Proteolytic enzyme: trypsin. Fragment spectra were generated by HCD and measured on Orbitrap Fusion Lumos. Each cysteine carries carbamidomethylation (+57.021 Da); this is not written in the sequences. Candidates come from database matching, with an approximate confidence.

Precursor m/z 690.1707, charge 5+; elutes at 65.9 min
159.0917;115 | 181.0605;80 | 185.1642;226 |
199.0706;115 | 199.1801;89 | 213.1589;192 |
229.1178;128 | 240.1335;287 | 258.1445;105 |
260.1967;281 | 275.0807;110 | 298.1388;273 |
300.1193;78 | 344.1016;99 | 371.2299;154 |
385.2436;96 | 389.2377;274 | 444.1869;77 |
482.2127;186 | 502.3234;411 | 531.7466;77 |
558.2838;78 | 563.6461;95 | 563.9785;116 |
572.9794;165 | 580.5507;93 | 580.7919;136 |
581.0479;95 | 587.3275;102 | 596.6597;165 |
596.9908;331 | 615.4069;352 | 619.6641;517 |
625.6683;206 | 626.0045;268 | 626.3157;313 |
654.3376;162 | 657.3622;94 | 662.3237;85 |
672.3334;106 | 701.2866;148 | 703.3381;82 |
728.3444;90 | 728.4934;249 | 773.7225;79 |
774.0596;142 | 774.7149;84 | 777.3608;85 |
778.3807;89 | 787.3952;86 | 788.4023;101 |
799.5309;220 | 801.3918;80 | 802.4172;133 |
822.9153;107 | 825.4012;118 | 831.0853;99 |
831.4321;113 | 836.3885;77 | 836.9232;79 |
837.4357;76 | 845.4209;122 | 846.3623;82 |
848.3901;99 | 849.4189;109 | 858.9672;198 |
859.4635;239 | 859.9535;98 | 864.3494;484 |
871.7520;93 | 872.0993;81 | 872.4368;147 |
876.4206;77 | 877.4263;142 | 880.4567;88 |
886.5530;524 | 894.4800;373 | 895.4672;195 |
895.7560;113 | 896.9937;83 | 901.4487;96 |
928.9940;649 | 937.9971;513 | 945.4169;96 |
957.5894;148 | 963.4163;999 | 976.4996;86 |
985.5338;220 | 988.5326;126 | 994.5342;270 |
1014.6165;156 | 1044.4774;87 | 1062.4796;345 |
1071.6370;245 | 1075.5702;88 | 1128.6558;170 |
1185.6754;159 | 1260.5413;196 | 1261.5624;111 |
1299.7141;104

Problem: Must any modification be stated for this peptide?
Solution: Yes, this peptide carries oxidation on M5.

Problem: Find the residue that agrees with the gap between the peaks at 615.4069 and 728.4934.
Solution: That is a gap of 113.0865, so it matches leucine or isoleucine (L/I) (residue mass 113.0841).

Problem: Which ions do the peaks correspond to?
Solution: a2 185.1642 | b2 213.1589 | y2 260.1967 | y3-18 371.2299 | int. LASI 385.2436 | y3 389.2377 | y4 502.3234 | b16^3 572.9794 | b17^3 596.6597 | b17^3 iso1 596.9908 | y5 615.4069 | b18^3 625.6683 | b18^3 iso1 626.0045 | y6 728.4934 | b22^3 773.7225 | b22^3 iso1 774.0596 | y7 799.5309 | b15^2 802.4172 | b16^2 858.9672 | b16^2 iso1 859.4635 | y8 886.5530 | b17^2 894.4800 | b18-18^2 928.9940 | b18^2 937.9971 | y9 957.5894 | b19-18^2 985.5338 | b9 988.5326 | b19^2 994.5342 | y10 1014.6165 | y11 1071.6370 | y12 1128.6558 | y13 1185.6754 | y14 1299.7141

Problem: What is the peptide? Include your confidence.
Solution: IVVHM[Oxidation]AHALKPGEFGLASICNGGGGASALLIEKL
How sure: very strong, 98%
Runners-up: none

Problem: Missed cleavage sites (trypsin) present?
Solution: Yes: after K33 (1 in all).

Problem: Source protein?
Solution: Acetyl-CoA acetyltransferase, mitochondrial (Acat1, Q8QZT1), residues 391 to 424.

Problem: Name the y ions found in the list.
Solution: y2, y3, y4, y5, y6, y7, y8, y9, y10, y11, y12, y13 and y14.

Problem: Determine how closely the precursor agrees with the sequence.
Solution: -1.2 ppm, based on a calculated m/z of 690.1716.